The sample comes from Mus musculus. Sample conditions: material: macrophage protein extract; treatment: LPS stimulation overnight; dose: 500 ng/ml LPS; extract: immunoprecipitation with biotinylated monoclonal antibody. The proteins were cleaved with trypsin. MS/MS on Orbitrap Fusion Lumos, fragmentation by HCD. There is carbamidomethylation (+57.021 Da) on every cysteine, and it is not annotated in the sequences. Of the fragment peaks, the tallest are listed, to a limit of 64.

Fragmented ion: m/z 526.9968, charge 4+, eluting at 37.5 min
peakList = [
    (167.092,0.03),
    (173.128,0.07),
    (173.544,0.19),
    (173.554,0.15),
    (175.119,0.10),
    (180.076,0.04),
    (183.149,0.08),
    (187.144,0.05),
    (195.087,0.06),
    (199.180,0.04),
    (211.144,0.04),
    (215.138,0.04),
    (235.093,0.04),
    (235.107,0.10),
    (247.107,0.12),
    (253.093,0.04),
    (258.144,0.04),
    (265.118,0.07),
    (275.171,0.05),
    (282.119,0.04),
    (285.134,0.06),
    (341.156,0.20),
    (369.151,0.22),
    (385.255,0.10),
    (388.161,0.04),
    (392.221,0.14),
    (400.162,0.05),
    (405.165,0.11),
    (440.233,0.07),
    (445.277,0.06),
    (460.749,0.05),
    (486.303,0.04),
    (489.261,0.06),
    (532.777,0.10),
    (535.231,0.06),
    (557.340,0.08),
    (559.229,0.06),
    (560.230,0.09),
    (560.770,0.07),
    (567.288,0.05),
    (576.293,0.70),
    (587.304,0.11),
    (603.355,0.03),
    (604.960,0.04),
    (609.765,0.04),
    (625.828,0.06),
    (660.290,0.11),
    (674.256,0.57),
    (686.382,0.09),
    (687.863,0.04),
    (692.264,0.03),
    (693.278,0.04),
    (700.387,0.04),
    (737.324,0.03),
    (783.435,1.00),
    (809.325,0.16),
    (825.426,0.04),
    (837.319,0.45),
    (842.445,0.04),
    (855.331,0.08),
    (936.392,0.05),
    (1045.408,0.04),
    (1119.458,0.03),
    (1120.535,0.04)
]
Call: EYFHDYVSSGHPEATPLR (confidence 0.99)
Modifications: none | Monoisotopic mass: 2103.9650 Da | Cleavages seen: 13 of 17 | Species: Mus musculus | Precursor neutral mass: 2103.958 Da
Interpreted peaks: y1 (175.12), y3 (385.26), y4 (486.30), y5 (557.34), y6 (686.38), y7 (783.44), y7++ (392.22), y8++ (460.75), y9++ (489.26), y10++ (532.78), y11++ (576.29), y12++ (625.83), y16+++ (604.96), b5 (692.26), b6 (855.33), y11-H2O++ (567.29), b4-H2O (559.23), b5-H2O (674.26), b6-H2O (837.32), b7-H2O (936.39), a2 (265.12), GH-CO internal (167.09), PL-CO internal (183.15), GH internal (195.09), PL internal (211.14), HD internal (253.09), SGH internal (282.12), FH internal (285.13), SSGH internal (369.15), FHD internal (400.16)